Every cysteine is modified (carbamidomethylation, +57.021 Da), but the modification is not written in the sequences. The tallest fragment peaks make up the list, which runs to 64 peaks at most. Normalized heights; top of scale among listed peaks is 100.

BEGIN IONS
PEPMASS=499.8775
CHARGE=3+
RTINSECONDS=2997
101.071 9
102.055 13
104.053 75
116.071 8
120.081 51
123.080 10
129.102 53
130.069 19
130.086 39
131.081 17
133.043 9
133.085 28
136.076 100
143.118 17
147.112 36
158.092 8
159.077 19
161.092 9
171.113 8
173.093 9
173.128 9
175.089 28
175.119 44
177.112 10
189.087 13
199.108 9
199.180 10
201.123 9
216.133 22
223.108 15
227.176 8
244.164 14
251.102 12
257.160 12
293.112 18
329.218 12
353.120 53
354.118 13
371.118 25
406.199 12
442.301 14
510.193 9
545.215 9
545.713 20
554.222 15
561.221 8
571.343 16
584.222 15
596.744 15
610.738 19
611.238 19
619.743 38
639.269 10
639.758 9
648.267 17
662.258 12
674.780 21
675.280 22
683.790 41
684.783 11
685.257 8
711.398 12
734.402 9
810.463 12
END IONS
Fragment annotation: 129.102: y1-H2O, 130.086: y1-NH3, 147.112: y1, 244.164: y2, 639.269: y12-H2O²⁺, 639.758: y12-NH3²⁺, 648.267: y12²⁺
Leading candidate: TTSHSSDTSPTNPK + a potassium ion in place of a proton (+37.956 Da) (site open)
Probability: 40%
Precursor neutral mass: 1496.611 Da

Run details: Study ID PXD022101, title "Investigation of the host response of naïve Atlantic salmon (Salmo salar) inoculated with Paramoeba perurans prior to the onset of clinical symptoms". The specimen is from Salmo salar. Recorded for this sample: material: blood serum. The peptides come from proteins digested with trypsin. Fragmentation was carried out by HCD, with Q Exactive as the instrument.